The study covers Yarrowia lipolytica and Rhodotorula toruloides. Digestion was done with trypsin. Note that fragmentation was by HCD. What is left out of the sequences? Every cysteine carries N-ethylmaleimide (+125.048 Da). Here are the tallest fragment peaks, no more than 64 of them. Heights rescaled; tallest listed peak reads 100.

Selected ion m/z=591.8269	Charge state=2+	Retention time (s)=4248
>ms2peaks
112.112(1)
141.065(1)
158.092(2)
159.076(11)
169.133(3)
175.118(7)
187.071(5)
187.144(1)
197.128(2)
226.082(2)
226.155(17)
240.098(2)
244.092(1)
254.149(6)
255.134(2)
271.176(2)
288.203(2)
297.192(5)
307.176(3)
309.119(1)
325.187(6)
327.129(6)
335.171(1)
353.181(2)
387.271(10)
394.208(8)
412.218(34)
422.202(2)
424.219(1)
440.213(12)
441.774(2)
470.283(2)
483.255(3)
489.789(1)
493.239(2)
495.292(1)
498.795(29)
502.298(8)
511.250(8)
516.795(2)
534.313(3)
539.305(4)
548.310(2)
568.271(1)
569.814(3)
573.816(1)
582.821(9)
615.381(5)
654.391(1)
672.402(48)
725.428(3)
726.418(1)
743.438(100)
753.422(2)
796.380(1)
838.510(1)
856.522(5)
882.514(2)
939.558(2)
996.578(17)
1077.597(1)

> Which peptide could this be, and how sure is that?
DAGT(-18.01)IAGLDVLR (prob. 90%)

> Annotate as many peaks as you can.
GT(-18.01) internal	141.065
y1-NH3	158.092
a2	159.076
T(-18.01)I-CO internal	169.133
y1	175.118
b2	187.071
T(-18.01)I internal	197.128
b3-H2O	226.082
b3	244.092
GT(-18.01)I internal	254.149
y2-NH3	271.176
y2	288.203
b4-H2O	309.119
AGT(-18.01)I internal	325.187
b4	327.129
y3	387.271
a5	412.218
b5-H2O	422.202
b5	440.213
y9^2	470.283
a6	483.255
y10-H2O^2	489.789
b6-H2O	493.239
y10^2	498.795
y4	502.298
b6	511.250
y11^2	534.313
b7	568.271
parent-H2O^2	582.821
y5	615.381
y6-H2O	654.391
y6	672.402
y7-H2O	725.428
y7-NH3	726.418
y7	743.438
b9	796.380
y8-H2O	838.510
y8	856.522
y9	939.558
y10	996.578

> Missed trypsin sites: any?
None were missed.

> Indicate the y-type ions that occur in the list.
y1, y2, y3, y4, y5, y6, y7, y8, y9, y10 and y11.

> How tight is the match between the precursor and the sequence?
Theory gives m/z 591.8275; the error is then -1.0 ppm.

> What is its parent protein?
non-chaperonin molecular chaperone ATPase (Rt10032_c01g0374, A0A511K7S9, Rhodotorula toruloides), residues 220 to 231; it is shared, with other genes numbering 5.